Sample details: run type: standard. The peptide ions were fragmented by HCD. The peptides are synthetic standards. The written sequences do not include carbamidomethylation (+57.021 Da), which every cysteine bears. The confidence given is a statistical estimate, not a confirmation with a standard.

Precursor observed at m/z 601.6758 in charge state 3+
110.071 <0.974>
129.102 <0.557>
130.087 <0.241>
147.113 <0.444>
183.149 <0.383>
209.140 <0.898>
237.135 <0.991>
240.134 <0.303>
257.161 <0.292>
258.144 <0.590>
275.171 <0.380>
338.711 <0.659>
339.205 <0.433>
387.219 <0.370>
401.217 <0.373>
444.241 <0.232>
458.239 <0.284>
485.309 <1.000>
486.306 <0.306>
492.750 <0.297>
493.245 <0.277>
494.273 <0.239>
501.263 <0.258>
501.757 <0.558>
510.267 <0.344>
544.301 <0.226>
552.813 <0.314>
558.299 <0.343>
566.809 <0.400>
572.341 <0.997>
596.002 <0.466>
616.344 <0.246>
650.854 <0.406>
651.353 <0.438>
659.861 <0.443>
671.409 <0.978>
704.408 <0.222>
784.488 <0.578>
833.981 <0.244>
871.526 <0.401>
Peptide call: HVEKPINNSLVSPLQK 99%
Monoisotopic mass: 1802.0050 Da | Cleavages seen: 10 of 15 | Measured neutral mass: 1802.006 Da | Order taken from the database: H1-V2, E3-K4, P5-I6, P13-L14
Fragment ions:
y1 147.113
y2 275.171
y4 485.309
y5 572.341
y6 671.409
y7 784.488
y8 871.526
b2 237.135
b4 494.273
b6 704.408
b9 2+ 510.267
b10 2+ 566.809
b11 2+ 616.344
b12 2+ 659.861
y1-H2O 129.102
y1-NH3 130.087
y2-H2O 257.161
y2-NH3 258.144
b7-NH3 2+ 401.217
b8-NH3 2+ 458.239
b9-H2O 2+ 501.263
b9-NH3 2+ 501.757
b10-NH3 2+ 558.299
b12-H2O 2+ 650.854
a2 209.140
precursor-NH3 3+ 596.002
int PLQ 339.205
imm(H) 110.071
b12-H2O 2+ isotope 651.353